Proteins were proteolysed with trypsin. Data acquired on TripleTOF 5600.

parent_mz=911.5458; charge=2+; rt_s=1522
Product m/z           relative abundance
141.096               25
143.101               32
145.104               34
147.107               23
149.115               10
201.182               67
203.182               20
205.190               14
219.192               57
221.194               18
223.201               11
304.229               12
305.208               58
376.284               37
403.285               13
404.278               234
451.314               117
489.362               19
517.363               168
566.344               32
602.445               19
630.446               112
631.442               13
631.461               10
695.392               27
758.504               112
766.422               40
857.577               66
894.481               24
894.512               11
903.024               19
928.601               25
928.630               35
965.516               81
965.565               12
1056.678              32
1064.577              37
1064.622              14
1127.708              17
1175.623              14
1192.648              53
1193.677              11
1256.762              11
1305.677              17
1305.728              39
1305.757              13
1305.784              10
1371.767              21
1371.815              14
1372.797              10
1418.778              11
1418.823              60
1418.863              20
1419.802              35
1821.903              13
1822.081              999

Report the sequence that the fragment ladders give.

Neutral mass 1821.077 Da (precursor m/z 911.5458, 2+).

With water plus a proton (19.018) as the starting point, the y ladder from the C-terminus reads:
y1 451.314: +432.296 = K(+304.21)
y2 566.344: +115.030 = D
y3 695.392: +129.048 = E
y4 766.422: +71.030 = A
y5 894.481: +128.059 = Q
y6 965.516: +71.035 = A
y7 1064.577: +99.061 = V
y8 1192.648: +128.071 = Q
y9 1305.728: +113.080 = L/I
y10 1418.823: +113.095 = L/I
From the end of the y ladder to the whole peptide (MH+): 403.26 = V with the terminal +304.21

b series, read from the N-terminus, starting from a proton (1.007):
b1 404.278: +403.271 = V with the terminal +304.21
b2 517.363: +113.085 = L/I
b3 630.446: +113.083 = L/I
b4 758.504: +128.058 = Q
b5 857.577: +99.073 = V
b6 928.601: +71.024 = A
b7 1056.678: +128.077 = Q
b8 1127.708: +71.030 = A
b9 1256.762: +129.054 = E
The gap from the last b ion to the whole peptide (MH+, less water) is 547.31, which corresponds to perhaps D + K(+304.21) (order unknown)

The matched sequence, [+304.2054]-VLIQVAQAEDK[+304.2054], has a theoretical mass of 1821.082 Da. Telling L from I takes more than these masses.

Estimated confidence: 0.99
Peak annotations:
  451.31 y_1
  566.34 y_2
  695.39 y_3
  766.42 y_4
  894.48 y_5
  965.52 y_6
  1064.58 y_7
  1192.65 y_8
  1305.73 y_9
  1418.82 y_10
  404.28 b_1
  517.36 b_2
  630.45 b_3
  758.50 b_4
  857.58 b_5
  928.60 b_6
  1056.68 b_7
  1127.71 b_8
  1256.76 b_9
  1371.77 b_10
  1175.62 y_8-NH3
  376.28 a_1
  489.36 a_2
  602.45 a_3
  903.02 precursor-NH3++
  1822.08 precursor